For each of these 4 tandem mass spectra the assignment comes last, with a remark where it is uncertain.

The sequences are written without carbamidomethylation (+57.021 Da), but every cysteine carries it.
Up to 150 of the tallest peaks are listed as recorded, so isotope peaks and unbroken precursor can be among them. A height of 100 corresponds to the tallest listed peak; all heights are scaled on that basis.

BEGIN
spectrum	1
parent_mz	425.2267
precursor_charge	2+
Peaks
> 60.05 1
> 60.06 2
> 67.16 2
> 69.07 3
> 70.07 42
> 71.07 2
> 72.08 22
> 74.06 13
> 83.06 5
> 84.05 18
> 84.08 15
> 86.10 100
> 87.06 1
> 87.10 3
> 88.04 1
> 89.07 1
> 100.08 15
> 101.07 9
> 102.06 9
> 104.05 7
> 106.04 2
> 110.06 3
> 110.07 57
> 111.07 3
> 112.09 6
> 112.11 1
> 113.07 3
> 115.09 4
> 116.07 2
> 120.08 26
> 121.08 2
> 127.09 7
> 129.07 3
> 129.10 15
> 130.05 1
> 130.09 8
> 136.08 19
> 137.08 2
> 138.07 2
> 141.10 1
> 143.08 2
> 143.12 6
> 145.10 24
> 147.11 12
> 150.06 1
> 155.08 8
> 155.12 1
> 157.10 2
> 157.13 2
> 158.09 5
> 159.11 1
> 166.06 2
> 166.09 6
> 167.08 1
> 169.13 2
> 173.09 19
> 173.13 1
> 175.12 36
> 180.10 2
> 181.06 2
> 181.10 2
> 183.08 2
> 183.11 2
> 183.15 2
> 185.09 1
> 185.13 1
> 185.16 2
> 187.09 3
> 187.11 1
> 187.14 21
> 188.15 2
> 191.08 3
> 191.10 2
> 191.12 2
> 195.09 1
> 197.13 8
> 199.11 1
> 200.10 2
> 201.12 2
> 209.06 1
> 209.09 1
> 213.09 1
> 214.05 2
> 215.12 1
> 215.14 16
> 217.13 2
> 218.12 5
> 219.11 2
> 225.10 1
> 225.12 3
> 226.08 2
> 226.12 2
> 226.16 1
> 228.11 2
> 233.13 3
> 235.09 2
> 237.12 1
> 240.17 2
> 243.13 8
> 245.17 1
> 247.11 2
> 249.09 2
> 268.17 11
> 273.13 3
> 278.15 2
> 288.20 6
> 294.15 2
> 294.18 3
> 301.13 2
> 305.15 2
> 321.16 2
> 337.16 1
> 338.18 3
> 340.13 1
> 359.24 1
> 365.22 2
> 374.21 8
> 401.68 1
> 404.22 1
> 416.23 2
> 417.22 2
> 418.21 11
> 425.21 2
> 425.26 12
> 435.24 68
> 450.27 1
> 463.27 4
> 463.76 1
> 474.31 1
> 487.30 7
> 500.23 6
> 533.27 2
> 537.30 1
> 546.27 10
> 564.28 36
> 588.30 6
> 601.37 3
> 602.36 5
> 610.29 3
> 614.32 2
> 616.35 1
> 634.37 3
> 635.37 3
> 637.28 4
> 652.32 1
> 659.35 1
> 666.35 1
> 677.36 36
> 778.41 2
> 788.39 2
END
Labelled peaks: 175.12 is y1 +R, 338.18 is y2 +Y, 435.24 is y3 +P, 564.28 is y4 +E, 677.36 is y5 +I, 778.41 is y6 +T, 173.09 is b2 +AT, 158.09 is y1-NH3, 321.16 is y2-NH3, 417.22 is y3-H2O, 418.21 is y3-NH3, 546.27 is y4-H2O, 659.35 is y5-H2O, 155.08 is b2-H2O, 268.17 is b3-H2O, 145.10 is a2, 187.14 is internal-TI-CO, 197.13 is internal-TI-H2O, 215.14 is internal-TI, 225.12 is internal-IE-H2O, 243.13 is internal-IE, 70.07 is imm P, 74.06 is imm T, 84.05 is imm E-H2O, 86.10 is imm L/I, 102.06 is imm E, 112.09 is imm R-NH3, 136.08 is imm Y, 71.07 is imm P+i, 87.10 is imm L/I+i, 137.08 is imm Y+i, 188.15 is internal-TI-CO+i
Leading candidate: ATIEPYR
Estimated confidence: 98%
Elemental formula: C38H60N10O12; Precursor mass error: -0.4 ppm; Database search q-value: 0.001

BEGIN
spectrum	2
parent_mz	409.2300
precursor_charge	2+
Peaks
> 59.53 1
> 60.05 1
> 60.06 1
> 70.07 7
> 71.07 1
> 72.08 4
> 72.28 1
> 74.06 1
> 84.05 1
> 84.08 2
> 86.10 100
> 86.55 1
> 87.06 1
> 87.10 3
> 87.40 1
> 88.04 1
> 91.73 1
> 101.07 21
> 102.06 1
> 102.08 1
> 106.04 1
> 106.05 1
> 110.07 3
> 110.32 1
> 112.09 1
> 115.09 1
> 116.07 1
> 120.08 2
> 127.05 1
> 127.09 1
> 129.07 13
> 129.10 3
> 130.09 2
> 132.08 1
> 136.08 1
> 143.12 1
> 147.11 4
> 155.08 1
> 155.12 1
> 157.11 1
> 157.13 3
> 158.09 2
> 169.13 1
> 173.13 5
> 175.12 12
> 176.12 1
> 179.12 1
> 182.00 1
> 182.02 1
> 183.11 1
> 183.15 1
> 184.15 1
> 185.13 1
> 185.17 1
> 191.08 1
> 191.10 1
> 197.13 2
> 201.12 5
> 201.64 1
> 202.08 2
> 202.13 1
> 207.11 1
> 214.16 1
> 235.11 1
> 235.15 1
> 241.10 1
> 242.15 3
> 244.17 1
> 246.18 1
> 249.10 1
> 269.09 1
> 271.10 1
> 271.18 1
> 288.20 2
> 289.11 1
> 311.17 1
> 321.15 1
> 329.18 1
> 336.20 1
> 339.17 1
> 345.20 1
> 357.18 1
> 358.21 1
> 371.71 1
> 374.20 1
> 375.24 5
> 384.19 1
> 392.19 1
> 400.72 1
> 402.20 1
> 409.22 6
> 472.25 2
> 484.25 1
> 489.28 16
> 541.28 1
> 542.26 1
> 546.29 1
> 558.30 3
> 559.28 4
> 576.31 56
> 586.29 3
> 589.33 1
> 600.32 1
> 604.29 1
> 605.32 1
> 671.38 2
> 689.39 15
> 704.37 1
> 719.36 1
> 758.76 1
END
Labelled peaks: 175.12 is y1 +R, 288.20 is y2 +I, 375.24 is y3 +S, 489.28 is y4 +N, 576.31 is y5 +S, 689.39 is y6 +L, 345.20 is y6²⁺, 129.07 is b2 +GA, 242.15 is b3 +L, 329.18 is b4 +S, 157.11 is y1-H2O, 158.09 is y1-NH3, 271.18 is y2-NH3, 358.21 is y3-NH3, 472.25 is y4-NH3, 558.30 is y5-H2O, 559.28 is y5-NH3, 671.38 is y6-H2O, 336.20 is y6-H2O²⁺, 371.71 is y7-H2O²⁺, 311.17 is b4-H2O, 101.07 is a2, 214.16 is a3, 400.72 is p-NH3²⁺, 157.13 is internal-AL-CO, 173.13 is internal-LS-CO, 183.11 is internal-LS-H2O, 185.13 is internal-AL, 201.12 is internal-LS, 202.08 is internal-SN, 271.10 is internal-SNS-H2O, 289.11 is internal-SNS, 402.20 is internal-LSNS, 60.05 is imm S, 86.10 is imm L/I, 87.06 is imm N, 112.09 is imm R-NH3, 87.10 is imm L/I+i, 102.08 is a2+i, 176.12 is y1+i, 202.13 is internal-LS+i
Leading candidate: GALSNSIR
Estimated confidence: 95%
Elemental formula: C33H60N12O12; Precursor mass error: +0.1 ppm; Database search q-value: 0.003

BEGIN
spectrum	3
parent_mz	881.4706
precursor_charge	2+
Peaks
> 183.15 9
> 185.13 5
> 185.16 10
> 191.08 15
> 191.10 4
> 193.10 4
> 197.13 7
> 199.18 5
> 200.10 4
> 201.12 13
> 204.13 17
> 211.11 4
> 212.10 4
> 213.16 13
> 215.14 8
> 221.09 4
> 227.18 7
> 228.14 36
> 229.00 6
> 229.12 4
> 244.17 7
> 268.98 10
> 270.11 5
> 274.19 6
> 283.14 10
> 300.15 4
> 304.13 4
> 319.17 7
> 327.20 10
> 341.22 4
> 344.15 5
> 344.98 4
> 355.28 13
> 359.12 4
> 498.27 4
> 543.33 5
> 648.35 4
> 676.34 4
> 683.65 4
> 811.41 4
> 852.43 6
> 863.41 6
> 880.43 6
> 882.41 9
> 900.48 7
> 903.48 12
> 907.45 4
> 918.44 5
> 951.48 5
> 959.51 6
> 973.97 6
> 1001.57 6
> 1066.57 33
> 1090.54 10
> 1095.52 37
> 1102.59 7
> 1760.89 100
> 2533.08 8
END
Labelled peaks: none
Leading candidate: unidentified

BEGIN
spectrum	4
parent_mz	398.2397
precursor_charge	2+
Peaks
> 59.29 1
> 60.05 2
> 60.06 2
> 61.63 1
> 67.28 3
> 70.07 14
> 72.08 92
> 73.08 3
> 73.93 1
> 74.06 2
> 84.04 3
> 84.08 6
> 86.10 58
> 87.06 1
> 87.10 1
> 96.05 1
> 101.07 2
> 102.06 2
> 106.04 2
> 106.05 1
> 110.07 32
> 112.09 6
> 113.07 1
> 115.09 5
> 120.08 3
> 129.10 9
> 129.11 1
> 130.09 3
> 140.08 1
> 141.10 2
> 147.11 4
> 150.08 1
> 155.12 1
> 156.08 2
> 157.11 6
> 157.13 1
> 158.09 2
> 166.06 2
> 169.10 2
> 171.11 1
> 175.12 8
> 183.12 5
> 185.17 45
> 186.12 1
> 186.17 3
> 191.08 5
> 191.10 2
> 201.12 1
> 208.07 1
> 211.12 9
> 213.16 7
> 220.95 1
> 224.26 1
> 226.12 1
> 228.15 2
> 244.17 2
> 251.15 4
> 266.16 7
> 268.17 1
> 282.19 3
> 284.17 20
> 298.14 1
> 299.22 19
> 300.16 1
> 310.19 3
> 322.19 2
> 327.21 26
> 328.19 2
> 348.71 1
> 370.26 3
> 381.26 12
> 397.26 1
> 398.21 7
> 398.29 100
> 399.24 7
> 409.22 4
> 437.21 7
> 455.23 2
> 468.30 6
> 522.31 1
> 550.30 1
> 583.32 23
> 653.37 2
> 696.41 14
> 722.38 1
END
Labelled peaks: 147.11 is y1 +K, 284.17 is y2 +H, 468.30 is y4 +AL, 583.32 is y5 +D, 696.41 is y6 +L, 348.71 is y6²⁺, 213.16 is b2 +VL, 328.19 is b3 +D, 129.10 is y1-H2O, 130.09 is y1-NH3, 266.16 is y2-H2O, 185.17 is a2, 251.15 is internal-LH, 300.16 is internal-LDA, 322.19 is internal-ALH, 437.21 is internal-DALH, 72.08 is imm V, 84.08 is imm K-NH3, 86.10 is imm L/I, 110.07 is imm H, 73.08 is imm V+i, 87.10 is imm L/I+i, 186.17 is a2+i
Leading candidate: VLDALHK
Estimated confidence: 50%

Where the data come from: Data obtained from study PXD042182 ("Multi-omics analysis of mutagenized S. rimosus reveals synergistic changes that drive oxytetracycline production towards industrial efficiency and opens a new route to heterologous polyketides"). The sample under study is from Streptomyces rimosus subsp. rimosus. The proteins underwent trypsin digestion. MS used: Q Exactive HF. The software merged each recognised isotope cluster into one peak at charge 1.